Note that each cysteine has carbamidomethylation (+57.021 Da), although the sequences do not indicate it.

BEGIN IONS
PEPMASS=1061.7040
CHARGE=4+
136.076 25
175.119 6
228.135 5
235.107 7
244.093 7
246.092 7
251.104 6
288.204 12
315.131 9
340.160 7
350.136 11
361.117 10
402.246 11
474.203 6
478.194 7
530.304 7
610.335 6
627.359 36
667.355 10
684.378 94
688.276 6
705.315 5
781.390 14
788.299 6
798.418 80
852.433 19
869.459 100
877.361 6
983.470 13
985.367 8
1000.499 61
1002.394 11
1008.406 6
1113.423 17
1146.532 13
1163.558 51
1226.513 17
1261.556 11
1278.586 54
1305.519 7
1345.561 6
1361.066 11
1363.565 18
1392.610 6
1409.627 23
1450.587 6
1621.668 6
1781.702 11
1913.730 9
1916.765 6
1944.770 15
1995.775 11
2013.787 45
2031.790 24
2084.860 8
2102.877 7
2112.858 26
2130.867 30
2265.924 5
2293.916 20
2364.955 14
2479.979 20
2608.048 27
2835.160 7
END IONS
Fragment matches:
mz,ion
175.12,y1
288.20,y2
402.25,y3
530.30,y4
627.36,y5
684.38,y6
798.42,y7
869.46,y8
1000.50,y9
1163.56,y10
1278.59,y11
1409.63,y12
705.32,y12^2
688.28,b7
985.37,b9
1113.42,b10
1226.51,b11
1363.57,b12
1450.59,b13
1621.67,b15
1781.70,b16
1944.77,b17
2031.79,b18
2130.87,b19
2293.92,b20
2364.96,b21
2479.98,b22
2608.05,b23
1361.07,b24^2
2835.16,b25
610.34,y5-NH3
667.36,y6-NH3
781.39,y7-NH3
852.43,y8-NH3
983.47,y9-NH3
1146.53,y10-NH3
1261.56,y11-NH3
1392.61,y12-NH3
1345.56,b12-H2O
2013.79,b18-H2O
2112.86,b19-H2O
1916.77,a17
2102.88,a19
2265.92,a20
228.14,int LN
235.11,int YA
244.09,int DQ
246.09,int NM
251.10,int YS
315.13,int ADQ
340.16,int PQN
350.14,int YAD
361.12,int NMD
474.20,int LNMD
478.19,int YADQ
136.08,imm(Y)
Candidate: VGDTEGECHQLHSGNCYSVYADQLNMDYMANGPQNLR (confidence 0.99)
Molecular formula: C175H263N53O63S4; Source protein: A-kinase anchoring protein 4 (AKAP4, A0A286ZWH7); Location: 146-182; Precursor neutral mass: 4242.787 Da

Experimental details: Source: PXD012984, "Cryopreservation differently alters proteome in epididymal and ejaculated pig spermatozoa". organism=Sus scrofa domesticus. The study compares the proteome of fresh and frozen-thawed boar spermatozoa taken from the cauda epididymis and from the ejaculate of the same boars, which differ in how well they survive freezing. Four sperm sources (fresh and frozen-thawed, epididymal and ejaculated) were quantified by SWATH with three technical replicates each. Sperm pellets extracted in urea/thiourea/CHAPS buffer, cleaned by 1D SDS-PAGE, in-gel trypsin digestion; nanoLC C18 180 min gradient on TripleTOF 5600, data-dependent acquisition for the spectral library and SWATH for quantification. The protease used was trypsin. The measurements were made on TripleTOF 5600.